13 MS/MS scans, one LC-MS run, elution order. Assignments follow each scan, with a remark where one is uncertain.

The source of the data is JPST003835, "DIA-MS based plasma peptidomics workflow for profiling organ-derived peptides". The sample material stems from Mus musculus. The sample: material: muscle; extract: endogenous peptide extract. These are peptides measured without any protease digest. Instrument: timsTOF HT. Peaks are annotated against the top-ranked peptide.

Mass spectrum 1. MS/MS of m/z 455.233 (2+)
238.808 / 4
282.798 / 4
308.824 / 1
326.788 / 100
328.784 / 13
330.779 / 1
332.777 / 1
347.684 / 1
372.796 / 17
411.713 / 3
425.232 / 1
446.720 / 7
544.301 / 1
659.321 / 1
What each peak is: -
Peptide: no peptide assigned
Precursor neutral mass: 908.451 Da

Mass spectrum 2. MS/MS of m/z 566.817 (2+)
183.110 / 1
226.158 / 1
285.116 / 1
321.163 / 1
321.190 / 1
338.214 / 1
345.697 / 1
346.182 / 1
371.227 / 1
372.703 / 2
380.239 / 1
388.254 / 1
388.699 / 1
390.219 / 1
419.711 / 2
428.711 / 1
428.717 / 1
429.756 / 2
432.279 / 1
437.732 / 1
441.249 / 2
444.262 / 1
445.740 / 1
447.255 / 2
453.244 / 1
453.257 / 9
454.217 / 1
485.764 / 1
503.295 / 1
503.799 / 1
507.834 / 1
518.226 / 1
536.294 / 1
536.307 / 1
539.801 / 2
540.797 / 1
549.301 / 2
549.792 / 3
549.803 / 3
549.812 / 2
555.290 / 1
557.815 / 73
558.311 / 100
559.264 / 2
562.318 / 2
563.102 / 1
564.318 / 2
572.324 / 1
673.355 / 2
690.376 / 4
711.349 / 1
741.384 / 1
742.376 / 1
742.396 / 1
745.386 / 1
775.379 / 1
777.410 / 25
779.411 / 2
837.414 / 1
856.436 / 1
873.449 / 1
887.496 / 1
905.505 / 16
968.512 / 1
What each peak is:
  388.254 y3
  562.318 y5
  690.376 y6
  345.697 y6^2+
  777.410 y7
  905.505 y8
  453.257 y8^2+
  745.386 b7
  873.449 b8
  371.227 y3-NH3
  673.355 y6-NH3
  887.496 y8-H2O
  338.214 b3-H2O
  321.163 b6-NH3^2+
  428.711 b8-NH3^2+
  968.512 b9-H2O
  557.815 parent-H2O^2+
  558.311 parent-NH3^2+
Peptide: QVKSQSSQLK
Confidence in the match: 0.95
Elemental formula: C47H85N15O17
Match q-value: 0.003
Precursor neutral mass: 1131.619 Da

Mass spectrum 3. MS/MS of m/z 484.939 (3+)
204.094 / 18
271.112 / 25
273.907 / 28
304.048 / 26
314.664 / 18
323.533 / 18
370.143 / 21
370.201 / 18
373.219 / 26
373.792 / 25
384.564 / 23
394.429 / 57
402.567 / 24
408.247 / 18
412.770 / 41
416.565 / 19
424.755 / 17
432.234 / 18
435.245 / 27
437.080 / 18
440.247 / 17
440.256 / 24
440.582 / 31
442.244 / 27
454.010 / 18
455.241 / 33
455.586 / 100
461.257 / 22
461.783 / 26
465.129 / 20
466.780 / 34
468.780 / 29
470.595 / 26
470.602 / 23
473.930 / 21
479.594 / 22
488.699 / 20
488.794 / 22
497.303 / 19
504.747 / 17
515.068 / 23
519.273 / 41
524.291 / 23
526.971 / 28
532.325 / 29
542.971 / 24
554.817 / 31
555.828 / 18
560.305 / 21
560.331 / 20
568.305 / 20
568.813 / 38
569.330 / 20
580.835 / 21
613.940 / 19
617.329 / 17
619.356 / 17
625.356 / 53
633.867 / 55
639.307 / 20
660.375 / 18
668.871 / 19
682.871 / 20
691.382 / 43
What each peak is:
  204.094 y2
  560.331 y9^2+
  633.867 y10^2+
  691.382 y11^2+
  461.257 y11^3+
  455.241 b7^2+
  519.273 b8^2+
  568.813 b9^2+
  625.356 b10^2+
  682.871 y11-NH3^2+
  560.305 b9-NH3^2+
Peptide: ADFKQRYKVLNA
Confidence in the match: 0.98
Elemental formula: C66H105N19O18
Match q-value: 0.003
Precursor neutral mass: 1451.795 Da

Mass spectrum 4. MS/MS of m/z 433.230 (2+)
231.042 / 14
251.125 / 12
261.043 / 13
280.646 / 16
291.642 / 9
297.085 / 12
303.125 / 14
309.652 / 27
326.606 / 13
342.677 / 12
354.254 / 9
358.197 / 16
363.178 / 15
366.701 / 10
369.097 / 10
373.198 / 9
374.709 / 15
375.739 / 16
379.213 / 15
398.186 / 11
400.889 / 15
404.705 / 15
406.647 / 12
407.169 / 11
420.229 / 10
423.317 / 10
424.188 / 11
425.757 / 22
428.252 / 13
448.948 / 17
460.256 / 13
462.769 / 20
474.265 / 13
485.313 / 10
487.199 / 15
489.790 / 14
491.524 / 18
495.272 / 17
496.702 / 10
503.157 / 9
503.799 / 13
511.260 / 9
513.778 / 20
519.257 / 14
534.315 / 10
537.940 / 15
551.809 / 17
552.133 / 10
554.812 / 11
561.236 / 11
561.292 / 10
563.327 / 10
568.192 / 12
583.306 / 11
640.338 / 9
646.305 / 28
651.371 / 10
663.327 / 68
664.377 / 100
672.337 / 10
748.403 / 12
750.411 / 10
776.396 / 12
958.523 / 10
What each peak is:
  563.327 y5
  664.377 y6
  303.125 b3
  663.327 b6
  776.396 b7
  646.305 b6-NH3
  748.403 a7
Peptide: SNTRFGIA
Confidence in the match: 0.70
Precursor neutral mass: 864.445 Da

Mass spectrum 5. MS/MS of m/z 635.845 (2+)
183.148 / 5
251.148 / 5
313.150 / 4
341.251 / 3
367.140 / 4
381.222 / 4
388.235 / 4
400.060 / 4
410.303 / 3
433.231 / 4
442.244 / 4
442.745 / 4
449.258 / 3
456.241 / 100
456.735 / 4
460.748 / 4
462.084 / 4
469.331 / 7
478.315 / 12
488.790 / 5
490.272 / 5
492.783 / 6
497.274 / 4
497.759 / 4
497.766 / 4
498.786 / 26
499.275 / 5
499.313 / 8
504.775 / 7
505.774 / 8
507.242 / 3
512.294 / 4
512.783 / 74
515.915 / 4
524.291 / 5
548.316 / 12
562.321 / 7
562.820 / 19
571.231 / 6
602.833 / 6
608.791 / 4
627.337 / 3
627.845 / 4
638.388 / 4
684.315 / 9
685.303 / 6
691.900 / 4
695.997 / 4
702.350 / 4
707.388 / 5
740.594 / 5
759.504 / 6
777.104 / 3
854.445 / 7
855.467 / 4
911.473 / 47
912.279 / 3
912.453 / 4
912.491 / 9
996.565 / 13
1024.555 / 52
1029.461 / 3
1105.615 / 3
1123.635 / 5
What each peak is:
  341.251 b3
  478.315 b4
  707.388 b6
  854.445 b7
  911.473 b8
  456.241 b8^2+
  1024.555 b9
  512.783 b9^2+
  1123.635 b10
  562.321 b10^2+
  1105.615 b10-H2O
  996.565 a9
  627.337 parent-NH3^2+
  251.148 internal IH
Peptide: KVIHDNFGIVE
Confidence in the match: 0.90
Elemental formula: C58H91N15O17
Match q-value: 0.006
Precursor neutral mass: 1269.675 Da

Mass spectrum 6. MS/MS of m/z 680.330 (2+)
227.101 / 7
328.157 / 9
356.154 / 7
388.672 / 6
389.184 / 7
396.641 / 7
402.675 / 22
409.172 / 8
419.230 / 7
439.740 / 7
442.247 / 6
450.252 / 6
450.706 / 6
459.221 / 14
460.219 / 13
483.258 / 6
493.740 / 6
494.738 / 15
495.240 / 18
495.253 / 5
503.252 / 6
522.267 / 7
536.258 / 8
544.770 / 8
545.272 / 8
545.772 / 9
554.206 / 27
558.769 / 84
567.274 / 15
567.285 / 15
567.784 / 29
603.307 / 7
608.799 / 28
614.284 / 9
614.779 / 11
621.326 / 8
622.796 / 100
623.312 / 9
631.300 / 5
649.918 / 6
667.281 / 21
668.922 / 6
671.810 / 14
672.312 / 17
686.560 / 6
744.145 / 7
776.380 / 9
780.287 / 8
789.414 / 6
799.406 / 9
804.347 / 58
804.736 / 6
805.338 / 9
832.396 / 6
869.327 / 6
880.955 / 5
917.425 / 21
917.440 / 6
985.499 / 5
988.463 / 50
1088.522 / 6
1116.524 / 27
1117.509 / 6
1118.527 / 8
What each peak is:
  554.206 b4
  667.281 b5
  804.347 b6
  402.675 b6^2+
  917.425 b7
  459.221 b7^2+
  988.463 b8
  494.738 b8^2+
  1116.524 b9
  558.769 b9^2+
  622.796 b10^2+
  227.101 y2-NH3
  789.414 y7-NH3
  450.706 b7-NH3^2+
  614.284 b10-NH3^2+
  671.810 parent-NH3^2+
  495.240 b8^2+ iso1
  672.312 parent-NH3^2+ iso1
Peptide: [+42.0106]-MDQHLHIAQQP
Confidence in the match: 0.90
Elemental formula: C58H90N18O18S
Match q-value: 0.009
Protein: Protein-lysine methyltransferase METTL21C (Mettl21c, Q8BLU2)
Residues: 1-11
Precursor neutral mass: 1358.645 Da

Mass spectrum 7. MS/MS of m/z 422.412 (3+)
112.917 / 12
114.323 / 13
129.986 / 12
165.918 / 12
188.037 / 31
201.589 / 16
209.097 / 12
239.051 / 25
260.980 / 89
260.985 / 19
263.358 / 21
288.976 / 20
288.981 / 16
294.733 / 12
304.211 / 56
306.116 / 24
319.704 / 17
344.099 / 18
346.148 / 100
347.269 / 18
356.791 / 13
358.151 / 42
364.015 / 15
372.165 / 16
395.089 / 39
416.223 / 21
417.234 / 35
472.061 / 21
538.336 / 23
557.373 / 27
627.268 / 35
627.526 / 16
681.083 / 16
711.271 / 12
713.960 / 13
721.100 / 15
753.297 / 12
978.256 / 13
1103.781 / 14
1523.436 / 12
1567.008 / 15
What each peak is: -
Peptide: no peptide assigned
Precursor neutral mass: 1264.214 Da

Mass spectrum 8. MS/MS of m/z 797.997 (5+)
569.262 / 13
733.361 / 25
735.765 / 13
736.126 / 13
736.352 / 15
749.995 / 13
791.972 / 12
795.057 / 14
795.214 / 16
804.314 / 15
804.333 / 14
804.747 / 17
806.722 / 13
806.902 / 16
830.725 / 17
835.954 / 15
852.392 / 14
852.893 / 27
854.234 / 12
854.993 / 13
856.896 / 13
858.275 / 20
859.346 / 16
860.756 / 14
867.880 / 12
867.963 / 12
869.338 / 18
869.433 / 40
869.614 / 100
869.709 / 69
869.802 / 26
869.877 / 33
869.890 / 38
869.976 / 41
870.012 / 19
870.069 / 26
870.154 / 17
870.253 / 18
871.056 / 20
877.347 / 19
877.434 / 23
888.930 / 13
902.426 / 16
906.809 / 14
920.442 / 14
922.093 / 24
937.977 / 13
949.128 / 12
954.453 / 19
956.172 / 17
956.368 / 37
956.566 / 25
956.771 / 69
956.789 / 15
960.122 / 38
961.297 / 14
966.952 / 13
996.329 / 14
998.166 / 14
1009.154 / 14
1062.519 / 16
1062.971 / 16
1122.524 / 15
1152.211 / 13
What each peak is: -
Peptide: not identified
Precursor neutral mass: 3984.949 Da

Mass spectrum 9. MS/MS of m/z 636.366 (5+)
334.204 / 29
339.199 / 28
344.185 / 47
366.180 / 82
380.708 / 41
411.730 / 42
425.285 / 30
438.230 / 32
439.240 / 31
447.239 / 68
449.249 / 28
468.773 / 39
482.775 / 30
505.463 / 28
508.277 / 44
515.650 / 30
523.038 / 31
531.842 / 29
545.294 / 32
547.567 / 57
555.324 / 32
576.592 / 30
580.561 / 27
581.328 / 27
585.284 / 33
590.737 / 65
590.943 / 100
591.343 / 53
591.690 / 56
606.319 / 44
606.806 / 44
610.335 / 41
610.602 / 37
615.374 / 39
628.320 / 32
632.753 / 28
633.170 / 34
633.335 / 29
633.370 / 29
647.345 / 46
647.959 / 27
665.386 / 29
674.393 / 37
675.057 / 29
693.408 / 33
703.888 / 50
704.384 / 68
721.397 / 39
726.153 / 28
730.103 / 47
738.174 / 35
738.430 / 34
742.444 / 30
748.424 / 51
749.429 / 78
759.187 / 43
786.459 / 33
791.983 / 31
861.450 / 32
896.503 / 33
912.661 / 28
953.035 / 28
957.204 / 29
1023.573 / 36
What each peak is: -
Peptide: no reliable match
Precursor neutral mass: 3176.794 Da

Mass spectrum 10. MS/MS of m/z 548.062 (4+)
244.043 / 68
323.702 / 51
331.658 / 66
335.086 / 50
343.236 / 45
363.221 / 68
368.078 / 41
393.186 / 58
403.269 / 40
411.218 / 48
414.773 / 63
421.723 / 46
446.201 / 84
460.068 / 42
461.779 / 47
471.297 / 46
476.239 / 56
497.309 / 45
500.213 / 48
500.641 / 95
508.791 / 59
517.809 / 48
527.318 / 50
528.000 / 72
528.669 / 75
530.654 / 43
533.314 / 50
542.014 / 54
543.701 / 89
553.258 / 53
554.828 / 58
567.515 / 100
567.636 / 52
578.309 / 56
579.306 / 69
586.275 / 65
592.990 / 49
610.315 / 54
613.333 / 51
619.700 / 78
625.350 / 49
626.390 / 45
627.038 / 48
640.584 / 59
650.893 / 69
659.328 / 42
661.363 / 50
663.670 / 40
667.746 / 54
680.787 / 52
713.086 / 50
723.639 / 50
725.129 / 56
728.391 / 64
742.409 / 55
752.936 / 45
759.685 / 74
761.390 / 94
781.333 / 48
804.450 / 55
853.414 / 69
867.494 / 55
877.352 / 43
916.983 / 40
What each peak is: -
Peptide: no reliable match
Precursor neutral mass: 2188.219 Da

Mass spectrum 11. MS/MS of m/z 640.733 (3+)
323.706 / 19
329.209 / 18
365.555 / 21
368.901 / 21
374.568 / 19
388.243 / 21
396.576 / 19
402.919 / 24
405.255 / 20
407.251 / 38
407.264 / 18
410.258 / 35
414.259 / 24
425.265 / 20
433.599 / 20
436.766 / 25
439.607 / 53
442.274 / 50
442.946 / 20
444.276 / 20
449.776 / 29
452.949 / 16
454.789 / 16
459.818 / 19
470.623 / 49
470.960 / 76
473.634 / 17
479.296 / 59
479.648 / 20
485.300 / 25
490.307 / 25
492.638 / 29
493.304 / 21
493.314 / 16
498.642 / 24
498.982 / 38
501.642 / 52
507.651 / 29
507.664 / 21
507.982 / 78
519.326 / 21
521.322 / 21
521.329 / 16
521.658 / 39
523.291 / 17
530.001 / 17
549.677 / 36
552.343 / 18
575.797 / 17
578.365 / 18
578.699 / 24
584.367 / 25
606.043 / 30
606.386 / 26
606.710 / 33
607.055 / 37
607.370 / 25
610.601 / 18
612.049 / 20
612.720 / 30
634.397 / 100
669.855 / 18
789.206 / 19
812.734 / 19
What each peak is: -
Peptide: no reliable match
Precursor neutral mass: 1919.177 Da

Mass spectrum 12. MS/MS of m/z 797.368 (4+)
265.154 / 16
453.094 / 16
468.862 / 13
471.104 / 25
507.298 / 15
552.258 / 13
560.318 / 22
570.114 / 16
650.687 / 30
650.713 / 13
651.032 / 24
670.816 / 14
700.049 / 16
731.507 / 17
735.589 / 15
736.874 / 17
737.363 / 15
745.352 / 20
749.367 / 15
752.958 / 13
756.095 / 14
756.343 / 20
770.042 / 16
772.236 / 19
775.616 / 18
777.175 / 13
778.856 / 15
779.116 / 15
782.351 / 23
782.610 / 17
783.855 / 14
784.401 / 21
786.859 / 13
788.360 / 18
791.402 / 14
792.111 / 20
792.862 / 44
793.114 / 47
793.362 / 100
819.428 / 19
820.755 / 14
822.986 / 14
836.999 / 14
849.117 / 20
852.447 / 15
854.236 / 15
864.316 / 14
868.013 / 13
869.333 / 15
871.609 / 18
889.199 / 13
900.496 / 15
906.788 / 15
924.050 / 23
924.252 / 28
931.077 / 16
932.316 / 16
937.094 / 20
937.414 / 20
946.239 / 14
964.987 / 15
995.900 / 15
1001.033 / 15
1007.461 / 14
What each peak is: -
Peptide: no reliable match
Precursor neutral mass: 3185.443 Da

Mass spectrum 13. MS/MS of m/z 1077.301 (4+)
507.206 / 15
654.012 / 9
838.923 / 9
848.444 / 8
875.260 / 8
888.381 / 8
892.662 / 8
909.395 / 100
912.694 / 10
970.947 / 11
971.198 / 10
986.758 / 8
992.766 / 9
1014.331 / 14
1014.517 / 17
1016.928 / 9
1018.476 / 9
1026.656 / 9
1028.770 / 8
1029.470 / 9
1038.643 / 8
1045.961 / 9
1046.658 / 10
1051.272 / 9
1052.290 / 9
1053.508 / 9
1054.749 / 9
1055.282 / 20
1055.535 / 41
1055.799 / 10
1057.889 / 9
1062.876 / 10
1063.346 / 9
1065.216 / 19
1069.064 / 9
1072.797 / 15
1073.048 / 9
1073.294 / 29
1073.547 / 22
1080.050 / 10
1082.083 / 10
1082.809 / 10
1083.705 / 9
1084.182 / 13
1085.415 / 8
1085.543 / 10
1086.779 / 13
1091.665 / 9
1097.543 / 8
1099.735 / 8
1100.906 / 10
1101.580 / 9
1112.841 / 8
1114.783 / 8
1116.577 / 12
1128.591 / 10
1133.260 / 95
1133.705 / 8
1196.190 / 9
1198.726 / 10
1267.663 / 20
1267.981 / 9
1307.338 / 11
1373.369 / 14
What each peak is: -
Peptide: none found
Precursor neutral mass: 4305.175 Da